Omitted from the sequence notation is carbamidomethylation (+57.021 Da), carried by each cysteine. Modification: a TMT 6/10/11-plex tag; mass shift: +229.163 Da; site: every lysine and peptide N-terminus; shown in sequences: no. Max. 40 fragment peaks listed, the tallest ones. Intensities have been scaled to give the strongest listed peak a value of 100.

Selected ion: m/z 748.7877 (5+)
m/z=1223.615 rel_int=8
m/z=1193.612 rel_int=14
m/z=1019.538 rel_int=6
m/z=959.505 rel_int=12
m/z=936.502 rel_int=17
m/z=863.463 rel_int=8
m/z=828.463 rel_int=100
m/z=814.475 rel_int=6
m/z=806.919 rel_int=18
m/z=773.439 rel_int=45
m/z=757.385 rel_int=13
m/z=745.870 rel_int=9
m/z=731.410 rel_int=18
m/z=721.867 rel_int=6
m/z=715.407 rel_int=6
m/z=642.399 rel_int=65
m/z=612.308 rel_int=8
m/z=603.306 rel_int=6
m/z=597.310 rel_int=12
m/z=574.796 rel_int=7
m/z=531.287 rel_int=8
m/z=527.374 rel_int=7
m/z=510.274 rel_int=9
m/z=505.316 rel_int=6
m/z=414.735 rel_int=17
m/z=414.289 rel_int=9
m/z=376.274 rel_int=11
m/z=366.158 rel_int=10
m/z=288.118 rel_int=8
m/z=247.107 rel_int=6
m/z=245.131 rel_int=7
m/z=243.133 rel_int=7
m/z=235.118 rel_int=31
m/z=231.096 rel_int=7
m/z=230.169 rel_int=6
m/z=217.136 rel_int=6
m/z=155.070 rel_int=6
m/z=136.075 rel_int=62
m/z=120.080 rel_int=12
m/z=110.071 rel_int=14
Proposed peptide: AIIDMYTEGVADLEIMILYYPHMPPEEK - very likely, 90%
Molecular formula: C166[13C]8H269N33[15N]2O49S3; Intensity explained: 80%; Protein match: Glutathione S-transferase A3 (Gsta3, P30115); Residues: 90-117; Taxon: Mus musculus; Residues whose order the peaks leave open: A1-I2, T7-G9, V10-Y20, P21-H22, P25-E26
Marked peaks:
- Imm-H, 110.071
- Imm-Y, 136.075
- internal-IM-CO, 217.136
- intact tag, 230.169
- internal-TE, 231.096
- internal-PH, 235.118
- internal-LE, 243.133
- internal-IM, 245.131
- internal-TEG, 288.118
- internal-PHM, 366.158
- y1+, 376.274
- b2+, 414.289
- y5++, 414.735
- y2+, 505.316
- b3+, 527.374
- y8++, 597.310
- b4+, 642.399
- y4+, 731.410
- b5+, 773.439
- y5+, 828.463
- b6+, 936.502
- y6+, 959.505
- b7-H2O+, 1019.538
- y8+, 1193.612
- b9+, 1223.615

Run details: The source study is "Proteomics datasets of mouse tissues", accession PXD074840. The sample was prepared from Mus musculus. Sample details: strain: C57BL/6N; sex: male and female mixed in TMT set. Cleavage enzyme: trypsin. Spectra were acquired by HCD fragmentation; the instrument was Orbitrap Exploris 240.